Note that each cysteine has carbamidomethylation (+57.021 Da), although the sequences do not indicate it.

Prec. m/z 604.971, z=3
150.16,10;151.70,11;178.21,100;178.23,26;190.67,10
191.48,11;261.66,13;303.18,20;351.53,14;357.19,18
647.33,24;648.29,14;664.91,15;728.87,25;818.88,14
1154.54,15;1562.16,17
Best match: GGK[+114.0429]YAINPHLTEDQR, 0.90
Modifications: a diglycine remnant of ubiquitin on K3
Backbone bonds with an ion: 4 of 14
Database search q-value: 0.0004
Protein match: RNA-binding protein NOB1 (NOB1, Q9ULX3)
Organism: Homo sapiens
Measured neutral mass: 1811.891 Da
Fragment annotation:
  303.18 y2+
  648.29 y5+
  647.33 y11++
  728.87 y12++
  357.19 b3+

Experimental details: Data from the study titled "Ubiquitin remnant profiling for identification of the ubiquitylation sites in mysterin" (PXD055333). Organism(s): Homo sapiens. Experimental condition: strain: HEK293T; material: cells; genotype: mysterin RING finger and ATPase mutant (H4014N/K2426A/K2775A) overexpression; extract: K-ε-GG ubiquitin remnant peptide enrichment. Digestion: trypsin. Peptides were fragmented with HCD and the spectra were recorded on Orbitrap Fusion Lumos.